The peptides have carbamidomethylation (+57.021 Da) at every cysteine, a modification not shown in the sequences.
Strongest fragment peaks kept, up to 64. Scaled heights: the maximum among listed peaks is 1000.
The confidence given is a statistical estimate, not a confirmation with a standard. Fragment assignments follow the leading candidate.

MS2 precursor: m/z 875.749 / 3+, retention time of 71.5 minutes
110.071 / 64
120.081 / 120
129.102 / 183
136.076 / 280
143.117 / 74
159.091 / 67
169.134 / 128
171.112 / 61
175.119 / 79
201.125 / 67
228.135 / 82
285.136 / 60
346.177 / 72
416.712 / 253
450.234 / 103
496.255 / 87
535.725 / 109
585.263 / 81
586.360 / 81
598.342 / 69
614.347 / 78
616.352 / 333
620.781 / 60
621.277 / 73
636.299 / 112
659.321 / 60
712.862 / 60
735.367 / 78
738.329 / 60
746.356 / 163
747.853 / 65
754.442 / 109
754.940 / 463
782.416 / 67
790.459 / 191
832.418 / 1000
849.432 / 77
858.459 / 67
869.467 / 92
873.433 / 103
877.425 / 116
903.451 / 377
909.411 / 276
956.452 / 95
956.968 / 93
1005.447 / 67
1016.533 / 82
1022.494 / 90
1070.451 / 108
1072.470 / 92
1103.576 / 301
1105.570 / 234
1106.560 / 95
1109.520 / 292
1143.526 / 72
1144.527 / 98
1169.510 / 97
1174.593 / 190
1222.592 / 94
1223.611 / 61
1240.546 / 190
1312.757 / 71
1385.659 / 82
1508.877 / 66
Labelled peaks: y1 (175.12) | y4 (496.26) | y5 (659.32) | y6 (746.36) | y7 (909.41) | y8 (1022.49) | y9 (1109.52) | y10 (1222.59) | y11 (1385.66) | b2 (285.14) | b9 (1070.45) | b9++ (535.73) | b10 (1169.51) | b10++ (585.26) | b11 (1240.55) | b11++ (620.78) | imm. H (110.07) | imm. F (120.08) | imm. Y (136.08) | b11++ isotope (621.28)
Sequence: FHPATEEEEVAYISLYSYFSSR 0.90
Monoisotopic mass: 2624.2071 Da
Intensity explained: 28%
Bond coverage: 12 of 21
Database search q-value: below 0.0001
Protein: Death-inducer obliterator 1 (DIDO1, Q9BTC0)
Position in protein: 1122-1143

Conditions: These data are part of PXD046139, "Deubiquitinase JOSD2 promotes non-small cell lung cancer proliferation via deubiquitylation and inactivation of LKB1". Biological source: Homo sapiens. Proteins were subjected to digestion with trypsin. MS2 spectra: HCD, acquired on Q Exactive Plus.